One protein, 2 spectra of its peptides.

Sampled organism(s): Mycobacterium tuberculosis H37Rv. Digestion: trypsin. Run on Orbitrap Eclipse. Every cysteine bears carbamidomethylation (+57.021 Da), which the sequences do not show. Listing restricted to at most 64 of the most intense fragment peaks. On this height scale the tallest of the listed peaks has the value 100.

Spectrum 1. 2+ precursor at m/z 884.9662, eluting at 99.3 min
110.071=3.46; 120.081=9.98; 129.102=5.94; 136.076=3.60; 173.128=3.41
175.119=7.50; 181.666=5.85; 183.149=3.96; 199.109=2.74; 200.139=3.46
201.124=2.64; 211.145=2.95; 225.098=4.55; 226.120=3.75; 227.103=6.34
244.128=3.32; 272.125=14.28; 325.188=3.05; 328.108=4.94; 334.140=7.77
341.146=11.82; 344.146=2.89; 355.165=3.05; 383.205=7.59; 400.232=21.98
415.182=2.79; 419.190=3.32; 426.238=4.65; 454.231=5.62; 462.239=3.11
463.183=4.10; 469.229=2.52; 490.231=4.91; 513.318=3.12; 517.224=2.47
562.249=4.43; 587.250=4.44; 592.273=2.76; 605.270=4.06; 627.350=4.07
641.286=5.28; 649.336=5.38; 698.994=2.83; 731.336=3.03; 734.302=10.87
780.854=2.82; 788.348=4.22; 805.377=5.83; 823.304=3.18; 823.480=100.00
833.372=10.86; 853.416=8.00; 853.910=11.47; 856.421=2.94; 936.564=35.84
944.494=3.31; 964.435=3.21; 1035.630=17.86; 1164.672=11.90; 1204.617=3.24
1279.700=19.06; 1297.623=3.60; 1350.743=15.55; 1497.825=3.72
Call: DGVFADEVIPVNIPQR
Confidence: 0.99
Peaks accounted for: y1+ at 175.119; y3+ at 400.232; y4+ at 513.318; y5+ at 627.350; y7+ at 823.480; y8+ at 936.564; y9+ at 1035.630; y10+ at 1164.672; y11+ at 1279.700; y12+ at 1350.743; y13+ at 1497.825; b3+ at 272.125; b4+ at 419.190; b5+ at 490.231; b7+ at 734.302; b8+ at 833.372; y3-NH3+ at 383.205; b6-H2O+ at 587.250; a3+ at 244.128; a5+ at 462.239; a8+ at 805.377; IP-CO internal at 183.149; IP internal at 211.145; PQ internal at 226.120; NIP internal at 325.188; FAD internal at 334.140; DEV internal at 344.146; ADEV internal at 415.182; FADE internal at 463.183; immonium F at 120.081

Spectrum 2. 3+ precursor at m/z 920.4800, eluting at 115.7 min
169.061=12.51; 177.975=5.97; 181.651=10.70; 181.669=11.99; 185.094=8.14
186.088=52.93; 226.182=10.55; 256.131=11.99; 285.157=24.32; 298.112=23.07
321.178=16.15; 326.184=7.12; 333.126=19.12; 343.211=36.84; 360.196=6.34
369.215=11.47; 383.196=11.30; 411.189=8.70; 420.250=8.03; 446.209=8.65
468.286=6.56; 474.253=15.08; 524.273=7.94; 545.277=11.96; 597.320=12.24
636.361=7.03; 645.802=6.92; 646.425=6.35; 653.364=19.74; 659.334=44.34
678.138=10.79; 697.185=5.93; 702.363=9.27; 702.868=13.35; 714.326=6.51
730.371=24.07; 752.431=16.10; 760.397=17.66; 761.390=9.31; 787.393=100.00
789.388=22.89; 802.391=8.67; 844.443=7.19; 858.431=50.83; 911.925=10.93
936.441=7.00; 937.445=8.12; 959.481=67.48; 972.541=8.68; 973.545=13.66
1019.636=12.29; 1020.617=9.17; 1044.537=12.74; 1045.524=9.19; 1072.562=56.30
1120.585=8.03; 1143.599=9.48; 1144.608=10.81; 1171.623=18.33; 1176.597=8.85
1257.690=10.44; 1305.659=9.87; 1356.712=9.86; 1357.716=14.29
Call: ANVPASLVEYVIM[+15.9949]GQVLTAGAGQMPAR
Confidence: 0.99
Peaks accounted for: y3+ at 343.211; y4+ at 474.253; y6+ at 659.334; y7+ at 730.371; y8+ at 787.393; y9+ at 858.431; y10+ at 959.481; y11+ at 1072.562; y12+ at 1171.623; y14+ at 1356.712; b2+ at 186.088; b3+ at 285.157; b7+ at 653.364; b8+ at 752.431; b10+ at 1044.537; y3-NH3+ at 326.184; y20-NH3++ at 1045.524; b2-NH3+ at 169.061; PAS internal at 256.131; M[+15.9949]GQ internal at 333.126; VIM[+15.9949] internal at 360.196; PASL internal at 369.215; IM[+15.9949]GQ internal at 446.209; PASLV internal at 468.286; y14+ iso1 at 1357.716

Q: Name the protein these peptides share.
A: Probable acetyl-CoA acetyltransferase (fadA4, P9WG69).

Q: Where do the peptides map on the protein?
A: ANVPASLVEYVIMGQVLTAGAGQMPAR (41-67), DGVFADEVIPVNIPQR (192-207).

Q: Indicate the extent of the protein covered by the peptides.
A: The peptides include 43 of the 393 residues of the protein (11%).